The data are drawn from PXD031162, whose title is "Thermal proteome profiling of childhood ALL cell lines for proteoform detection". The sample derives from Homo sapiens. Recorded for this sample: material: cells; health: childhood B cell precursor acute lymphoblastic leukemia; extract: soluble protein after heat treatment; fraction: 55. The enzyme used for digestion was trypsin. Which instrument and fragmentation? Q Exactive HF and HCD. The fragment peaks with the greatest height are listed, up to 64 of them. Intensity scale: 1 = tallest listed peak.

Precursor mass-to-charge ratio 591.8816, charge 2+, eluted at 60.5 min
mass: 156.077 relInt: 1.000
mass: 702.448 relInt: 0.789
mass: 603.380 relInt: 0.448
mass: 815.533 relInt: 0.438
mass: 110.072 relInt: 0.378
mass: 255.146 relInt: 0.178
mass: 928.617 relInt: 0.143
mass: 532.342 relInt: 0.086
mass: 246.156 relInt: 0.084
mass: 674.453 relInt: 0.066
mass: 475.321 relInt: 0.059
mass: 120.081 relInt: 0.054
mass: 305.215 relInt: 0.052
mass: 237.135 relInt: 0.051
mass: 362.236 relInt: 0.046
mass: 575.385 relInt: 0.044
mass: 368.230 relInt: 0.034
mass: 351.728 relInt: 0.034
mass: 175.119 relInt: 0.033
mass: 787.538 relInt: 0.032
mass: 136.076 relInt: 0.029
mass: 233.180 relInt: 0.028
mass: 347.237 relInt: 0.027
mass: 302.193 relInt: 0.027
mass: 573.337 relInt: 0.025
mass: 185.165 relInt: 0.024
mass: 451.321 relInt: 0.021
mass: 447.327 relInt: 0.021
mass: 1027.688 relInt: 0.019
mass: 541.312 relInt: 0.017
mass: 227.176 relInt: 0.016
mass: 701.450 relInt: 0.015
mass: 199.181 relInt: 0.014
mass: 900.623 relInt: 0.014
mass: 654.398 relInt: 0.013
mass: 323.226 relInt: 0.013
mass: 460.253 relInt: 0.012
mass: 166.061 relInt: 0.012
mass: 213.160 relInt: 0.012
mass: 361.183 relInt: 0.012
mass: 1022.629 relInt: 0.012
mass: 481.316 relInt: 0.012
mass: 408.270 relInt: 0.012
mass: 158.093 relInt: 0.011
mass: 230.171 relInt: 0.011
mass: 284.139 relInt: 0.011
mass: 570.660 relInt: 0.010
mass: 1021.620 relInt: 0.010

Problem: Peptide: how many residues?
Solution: The peptide is 9 residues long.

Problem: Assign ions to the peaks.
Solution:
y1: 156.077
b5: 702.448
b4: 603.380
b6: 815.533
H immonium: 110.072
y2: 255.146
b7: 928.617
b3: 532.342
a5: 674.453
b2: 475.321
tag ion: 305.215
y2-H2O: 237.135
b1: 362.236
a4: 575.385
y3: 368.230
a6: 787.538
internal VI-CO: 185.165
a2: 447.327
b8: 1027.688
internal IL: 227.176
internal IL-CO: 199.181
a7: 900.623
internal VI: 213.160
y4: 481.316

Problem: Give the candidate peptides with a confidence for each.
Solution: [TMTpro]-GLGAVILVH - 0.99

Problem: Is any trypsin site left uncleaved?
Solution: No site was missed.